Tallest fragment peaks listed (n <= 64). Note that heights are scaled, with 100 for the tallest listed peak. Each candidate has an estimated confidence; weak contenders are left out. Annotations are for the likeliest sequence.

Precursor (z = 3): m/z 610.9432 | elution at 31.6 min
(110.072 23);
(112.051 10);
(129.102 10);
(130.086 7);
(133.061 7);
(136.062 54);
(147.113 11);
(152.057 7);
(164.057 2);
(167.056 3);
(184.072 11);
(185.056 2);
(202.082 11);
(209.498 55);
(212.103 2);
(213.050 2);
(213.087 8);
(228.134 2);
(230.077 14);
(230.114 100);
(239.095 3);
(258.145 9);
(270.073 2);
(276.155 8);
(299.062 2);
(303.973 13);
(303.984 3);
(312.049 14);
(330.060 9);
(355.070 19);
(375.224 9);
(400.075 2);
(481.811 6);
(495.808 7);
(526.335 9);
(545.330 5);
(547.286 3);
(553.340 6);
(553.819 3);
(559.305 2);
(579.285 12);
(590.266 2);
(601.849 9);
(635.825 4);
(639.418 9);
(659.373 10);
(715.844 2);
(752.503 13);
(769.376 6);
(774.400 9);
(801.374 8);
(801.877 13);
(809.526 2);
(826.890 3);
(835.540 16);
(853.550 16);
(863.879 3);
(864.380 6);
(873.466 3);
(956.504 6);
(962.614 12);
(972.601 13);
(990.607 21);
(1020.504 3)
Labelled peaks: 110.072: H immonium, 129.102: y_1-18, 130.086: y_1-17, 147.113: y_1, 202.082: a_2, 213.050: b_2-17, 230.077: b_2, 258.145: y_2-18, 270.073: b_3-17, 276.155: y_2, 375.224: y_3, 545.330: y_5, 547.286: y_10-64^2, 579.285: y_10^2, 635.825: y_11^2, 659.373: y_6, 715.844: y_12^2, 769.376: y_14-64^2, 774.400: y_7, 801.374: y_14^2, 801.877: y_14^2 13C, 873.466: y_8, 956.504: y_9-64, 1020.504: y_9
Sequence: NDGNC[Carbamidomethyl]IHM[Oxidation]VDNGIVEK
Match confidence: near certain
PTMs: carbamidomethylation on C5 and oxidation on M8
Chemical formula: C73H119N23O28S2
Calculated mass: 1829.8036 Da
Error: +2.3 ppm
Intensity explained: 28%
Measured neutral mass: 1829.808 Da
Residues the ladder does not order: N1-D2, G3-N4, G12-I13

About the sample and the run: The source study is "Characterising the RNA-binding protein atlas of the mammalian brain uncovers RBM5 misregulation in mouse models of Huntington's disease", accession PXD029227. Source species: Mus musculus. Sample conditions: material: brain hemisphere dissociated cells; genotype: wild type (R6/2 littermate); treatment: not cross-linked; extract: oligo(dT) pull-down of RNA-bound peptides; method: Q Exactive HF, C18 nanoLC, DDA. Proteins were cut into peptides with trypsin. MS/MS fragmentation: HCD.